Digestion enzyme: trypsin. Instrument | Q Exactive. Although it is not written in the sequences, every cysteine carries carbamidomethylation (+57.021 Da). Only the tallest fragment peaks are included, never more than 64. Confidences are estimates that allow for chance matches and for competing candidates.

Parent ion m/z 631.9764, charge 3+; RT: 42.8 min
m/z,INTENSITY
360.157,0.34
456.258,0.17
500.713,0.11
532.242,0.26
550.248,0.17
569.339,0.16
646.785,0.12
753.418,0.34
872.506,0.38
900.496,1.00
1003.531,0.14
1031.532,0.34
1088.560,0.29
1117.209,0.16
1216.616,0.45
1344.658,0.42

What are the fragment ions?
550.248,y(5)
456.258,b(4)
569.339,b(5) +L
753.418,b(7) +PS
900.496,b(8) +F
1031.532,b(9) +M
1088.560,b(10) +G
1216.616,b(11) +Q
1344.658,b(12) +Q
532.242,y(5)-H2O
1003.531,a(9)
360.157,int. PFD

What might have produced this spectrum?
DALRLPSFMGQQPFDTA (prob. 0.99)

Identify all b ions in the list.
b4, b5, b7, b8, b9, b10, b11 and b12.

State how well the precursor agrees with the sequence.
Error in ppm: -0.9 (calculated m/z 631.9770).